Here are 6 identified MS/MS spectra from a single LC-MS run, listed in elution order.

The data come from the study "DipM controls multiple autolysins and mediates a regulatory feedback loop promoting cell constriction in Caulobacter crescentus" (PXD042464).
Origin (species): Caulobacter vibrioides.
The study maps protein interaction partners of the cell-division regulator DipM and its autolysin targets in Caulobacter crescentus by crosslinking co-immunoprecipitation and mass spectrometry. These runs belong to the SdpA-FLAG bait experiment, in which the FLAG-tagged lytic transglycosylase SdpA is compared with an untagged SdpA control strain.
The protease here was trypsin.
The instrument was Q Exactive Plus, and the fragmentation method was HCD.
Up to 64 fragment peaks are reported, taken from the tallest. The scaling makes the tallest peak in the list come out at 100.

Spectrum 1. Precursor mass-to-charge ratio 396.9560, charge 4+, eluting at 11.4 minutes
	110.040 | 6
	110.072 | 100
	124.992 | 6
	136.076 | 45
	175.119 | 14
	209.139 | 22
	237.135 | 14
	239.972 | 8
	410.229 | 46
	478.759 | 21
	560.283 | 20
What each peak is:
| m/z | ion |
|---|---|
| 175.119 | y1+ +R |
| 410.229 | y6++ |
| 478.759 | y7++ +H |
| 560.283 | y8++ +Y |
| 237.135 | b2+ +HV |
| 209.139 | a2+ |
| 110.072 | immonium H |
| 136.076 | immonium Y |
Candidate: HVTQYHYERPVR, probability 0.90
Elemental formula: C71H105N23O19 | Bond coverage: 5 of 11

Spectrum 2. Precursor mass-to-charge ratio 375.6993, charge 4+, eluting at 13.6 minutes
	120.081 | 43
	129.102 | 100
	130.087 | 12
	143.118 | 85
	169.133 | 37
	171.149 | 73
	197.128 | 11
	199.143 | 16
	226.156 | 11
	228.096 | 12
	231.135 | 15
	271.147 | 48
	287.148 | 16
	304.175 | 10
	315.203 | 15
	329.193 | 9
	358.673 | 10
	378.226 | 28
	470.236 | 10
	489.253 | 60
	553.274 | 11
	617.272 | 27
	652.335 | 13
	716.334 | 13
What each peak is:
| m/z | ion |
|---|---|
| 470.236 | y4+ |
| 617.272 | y5+ +M[Oxidation] |
| 716.334 | y6+ +V |
| 358.673 | y6++ |
| 304.175 | b2+ +FR |
| 489.253 | b4+ +GQ |
| 129.102 | y1-H2O+ |
| 130.087 | y1-NH3+ |
| 553.274 | y5-CH4SO+ |
| 652.335 | y6-CH4SO+ |
| 287.148 | b2-NH3+ |
| 120.081 | immonium F |
Candidate: FRGQPVVVM[Oxidation]GHEK, probability 0.90
Elemental formula: C66H106N20O18S | Bond coverage: 5 of 12

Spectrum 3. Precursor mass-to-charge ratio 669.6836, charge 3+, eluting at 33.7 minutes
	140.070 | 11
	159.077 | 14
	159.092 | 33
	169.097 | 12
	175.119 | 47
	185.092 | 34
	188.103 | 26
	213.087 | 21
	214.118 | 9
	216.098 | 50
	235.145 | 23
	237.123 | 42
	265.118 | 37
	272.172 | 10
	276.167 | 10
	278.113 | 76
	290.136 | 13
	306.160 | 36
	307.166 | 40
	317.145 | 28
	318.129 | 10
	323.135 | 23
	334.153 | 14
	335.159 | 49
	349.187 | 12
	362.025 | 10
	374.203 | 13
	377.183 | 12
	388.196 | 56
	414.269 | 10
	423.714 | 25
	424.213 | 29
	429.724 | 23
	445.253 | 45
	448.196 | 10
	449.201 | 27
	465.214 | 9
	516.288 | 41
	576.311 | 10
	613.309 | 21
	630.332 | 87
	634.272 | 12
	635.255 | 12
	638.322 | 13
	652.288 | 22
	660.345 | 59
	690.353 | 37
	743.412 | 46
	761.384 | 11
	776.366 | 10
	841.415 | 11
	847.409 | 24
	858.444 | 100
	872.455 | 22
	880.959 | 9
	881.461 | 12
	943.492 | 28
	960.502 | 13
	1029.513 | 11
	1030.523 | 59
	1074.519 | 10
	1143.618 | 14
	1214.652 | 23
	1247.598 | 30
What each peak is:
| m/z | ion |
|---|---|
| 175.119 | y1+ +R |
| 445.253 | y4+ +AQA |
| 516.288 | y5+ +A |
| 630.332 | y6+ +N |
| 743.412 | y7+ +L |
| 872.455 | y8+ +E |
| 943.492 | y9+ +A |
| 1030.523 | y10+ +S |
| 1143.618 | y11+ +L |
| 1214.652 | y12+ +A |
| 881.461 | b17++ |
| 613.309 | y6-NH3+ |
| 880.959 | y17-NH3++ |
| 213.087 | b2-NH3+ |
| 638.322 | b6-H2O+ |
| 776.366 | b7-NH3+ |
| 388.196 | b7-H2O++ |
| 847.409 | b8-NH3+ |
| 423.714 | b8-H2O++ |
| 424.213 | b8-NH3++ |
| 960.502 | b9-NH3+ |
| 1247.598 | b12-NH3+ |
Candidate: QTQGQLHALSAELNAAQAR, probability 0.99
Elemental formula: C83H139N29O29 | Bond coverage: 11 of 18

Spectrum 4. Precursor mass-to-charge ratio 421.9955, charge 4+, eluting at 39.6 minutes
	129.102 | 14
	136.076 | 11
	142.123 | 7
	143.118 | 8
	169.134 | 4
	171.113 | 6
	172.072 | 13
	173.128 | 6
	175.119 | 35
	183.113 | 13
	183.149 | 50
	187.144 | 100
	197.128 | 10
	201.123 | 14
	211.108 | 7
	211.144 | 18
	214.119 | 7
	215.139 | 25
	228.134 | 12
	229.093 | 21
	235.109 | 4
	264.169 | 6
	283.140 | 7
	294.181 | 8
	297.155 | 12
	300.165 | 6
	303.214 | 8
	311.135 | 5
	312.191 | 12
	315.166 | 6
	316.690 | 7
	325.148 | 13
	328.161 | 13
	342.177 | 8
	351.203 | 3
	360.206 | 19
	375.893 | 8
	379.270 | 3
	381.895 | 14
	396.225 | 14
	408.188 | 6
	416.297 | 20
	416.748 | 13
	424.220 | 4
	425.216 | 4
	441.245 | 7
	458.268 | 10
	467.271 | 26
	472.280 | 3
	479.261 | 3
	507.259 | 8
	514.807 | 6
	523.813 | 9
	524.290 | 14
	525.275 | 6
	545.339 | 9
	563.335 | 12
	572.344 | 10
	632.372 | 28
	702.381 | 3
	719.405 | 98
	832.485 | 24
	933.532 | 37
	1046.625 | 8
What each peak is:
| m/z | ion |
|---|---|
| 175.119 | y1+ +R |
| 303.214 | y2+ +K |
| 416.297 | y3+ +L |
| 545.339 | y4+ +E |
| 632.372 | y5+ +S |
| 316.690 | y5++ |
| 719.405 | y6+ +S |
| 360.206 | y6++ |
| 832.485 | y7+ +L |
| 416.748 | y7++ |
| 933.532 | y8+ +T |
| 467.271 | y8++ |
| 1046.625 | y9+ +L |
| 523.813 | y9++ |
| 572.344 | y10++ +P |
| 381.895 | y10+++ |
| 228.134 | b2+ +LN |
| 342.177 | b4+ +GG |
| 441.245 | b5+ +V |
| 264.169 | y4-H2O++ |
| 702.381 | y6-NH3+ |
| 351.203 | y6-H2O++ |
| 458.268 | y8-H2O++ |
| 514.807 | y9-H2O++ |
| 563.335 | y10-H2O++ |
| 211.108 | b2-NH3+ |
| 325.148 | b4-NH3+ |
| 424.220 | b5-NH3+ |
| 172.072 | internal NG |
| 173.128 | internal VT-CO |
| 183.113 | internal VT-H2O |
| 183.149 | internal PL-CO |
| 187.144 | internal LT-CO |
| 197.128 | internal LT-H2O |
| 201.123 | internal VT |
| 211.144 | internal PL |
| 214.119 | internal GGV |
| 215.139 | internal LT |
| 229.093 | internal NGG |
| 294.181 | internal TPL-H2O |
| 312.191 | internal TPL |
| 315.166 | internal GGVT |
| 328.161 | internal NGGV |
Candidate: LNGGVTPLTLSSELKR, probability 0.99
Elemental formula: C73H129N21O24 | Bond coverage: 13 of 15

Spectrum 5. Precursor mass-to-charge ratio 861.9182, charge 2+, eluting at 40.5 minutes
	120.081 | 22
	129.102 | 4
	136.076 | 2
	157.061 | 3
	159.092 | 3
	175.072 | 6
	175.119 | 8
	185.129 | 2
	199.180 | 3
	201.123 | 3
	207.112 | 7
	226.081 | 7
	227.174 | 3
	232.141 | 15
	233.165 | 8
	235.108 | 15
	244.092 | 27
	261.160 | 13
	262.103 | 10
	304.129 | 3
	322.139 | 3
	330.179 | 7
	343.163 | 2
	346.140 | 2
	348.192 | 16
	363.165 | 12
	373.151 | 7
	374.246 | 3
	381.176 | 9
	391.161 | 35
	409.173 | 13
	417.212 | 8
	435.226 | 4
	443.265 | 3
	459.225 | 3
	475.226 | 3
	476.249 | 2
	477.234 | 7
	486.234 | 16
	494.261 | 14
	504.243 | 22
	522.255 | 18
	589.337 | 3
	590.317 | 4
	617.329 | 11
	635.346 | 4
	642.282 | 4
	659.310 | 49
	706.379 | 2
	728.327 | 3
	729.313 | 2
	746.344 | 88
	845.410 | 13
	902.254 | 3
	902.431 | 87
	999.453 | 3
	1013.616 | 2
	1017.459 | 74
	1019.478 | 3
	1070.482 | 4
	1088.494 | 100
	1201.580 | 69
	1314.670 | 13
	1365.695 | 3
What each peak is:
| m/z | ion |
|---|---|
| 175.119 | y1+ +R |
| 232.141 | y2+ +G |
| 475.226 | y4+ +NE |
| 659.310 | y6+ +PS |
| 746.344 | y7+ +S |
| 845.410 | y8+ +V |
| 902.431 | y9+ +G |
| 1017.459 | y10+ +D |
| 1088.494 | y11+ +A |
| 1201.580 | y12+ +L |
| 1314.670 | y13+ +L |
| 175.072 | b2+ +SS |
| 262.103 | b3+ +S |
| 409.173 | b4+ +F |
| 522.255 | b5+ +L |
| 635.346 | b6+ +L |
| 706.379 | b7+ +A |
| 642.282 | y6-NH3+ |
| 728.327 | y7-H2O+ |
| 729.313 | y7-NH3+ |
| 999.453 | y10-H2O+ |
| 1070.482 | y11-H2O+ |
| 157.061 | b2-H2O+ |
| 244.092 | b3-H2O+ |
| 391.161 | b4-H2O+ |
| 504.243 | b5-H2O+ |
| 617.329 | b6-H2O+ |
| 381.176 | a4+ |
| 494.261 | a5+ |
| 185.129 | internal LA |
| 199.180 | internal LL-CO |
| 207.112 | internal SF-CO |
| 227.174 | internal LL |
| 233.165 | internal FL-CO |
| 235.108 | internal SF |
| 261.160 | internal FL |
| 304.129 | internal SSF-H2O |
| 322.139 | internal SSF |
| 330.179 | internal SFL-H2O |
| 343.163 | internal ADGV |
| 348.192 | internal SFL |
| 374.246 | internal FLL |
| 435.226 | internal SSFL |
| 120.081 | immonium F |
Candidate: SSSFLLADGVSPSNEGR, probability 0.99
Elemental formula: C72H115N21O28 | Bond coverage: 13 of 16

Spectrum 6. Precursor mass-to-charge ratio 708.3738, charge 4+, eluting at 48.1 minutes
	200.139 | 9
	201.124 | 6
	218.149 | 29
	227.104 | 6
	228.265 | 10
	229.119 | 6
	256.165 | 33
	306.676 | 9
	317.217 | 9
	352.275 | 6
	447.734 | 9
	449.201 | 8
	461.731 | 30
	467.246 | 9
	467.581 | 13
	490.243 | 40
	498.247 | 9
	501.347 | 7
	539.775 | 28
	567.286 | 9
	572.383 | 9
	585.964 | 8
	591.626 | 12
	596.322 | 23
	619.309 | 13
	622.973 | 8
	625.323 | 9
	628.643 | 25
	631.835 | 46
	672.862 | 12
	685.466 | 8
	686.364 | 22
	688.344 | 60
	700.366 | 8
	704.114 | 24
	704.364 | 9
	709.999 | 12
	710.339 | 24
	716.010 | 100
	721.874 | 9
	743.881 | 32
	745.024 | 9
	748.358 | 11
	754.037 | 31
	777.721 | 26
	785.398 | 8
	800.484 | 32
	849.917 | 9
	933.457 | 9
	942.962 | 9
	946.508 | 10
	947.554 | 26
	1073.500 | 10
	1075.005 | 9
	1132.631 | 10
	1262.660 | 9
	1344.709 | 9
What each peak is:
| m/z | ion |
|---|---|
| 218.149 | y2+ +AK |
| 317.217 | y3+ +V |
| 501.347 | y5+ +AL |
| 572.383 | y6+ +A |
| 685.466 | y7+ +L |
| 800.484 | y8+ +D |
| 947.554 | y9+ +F |
| 1132.631 | y11+ +GQ |
| 1344.709 | y13+ +PD |
| 672.862 | y13++ |
| 777.721 | y23+++ |
| 688.344 | b6+ |
| 785.398 | b7+ +P |
| 461.731 | b8++ +H |
| 490.243 | b9++ +G |
| 539.775 | b10++ +V |
| 596.322 | b11++ +I |
| 1262.660 | b12+ +A |
| 631.835 | b12++ |
| 700.366 | b13++ +H |
| 467.246 | b13+++ |
| 743.881 | b14++ +S |
| 849.917 | b16++ +PD |
| 585.964 | b17+++ +G |
| 628.643 | b18+++ +Q |
| 1073.500 | b20++ +FD |
| 716.010 | b20+++ |
| 200.139 | y2-H2O+ |
| 201.124 | y2-NH3+ |
| 946.508 | y19-NH3++ |
| 933.457 | b18-H2O++ |
| 704.114 | parent-NH3++++ |
| 229.119 | internal DL |
| 256.165 | internal LAA |
| 467.581 | b13+++ iso1 |
| 704.364 | parent-NH3++++ iso1 |
Candidate: IRETGMPHGVIAHSPDGQFDLAALVAK, probability 0.99
Elemental formula: C125H200N36O37S | Bond coverage: 19 of 26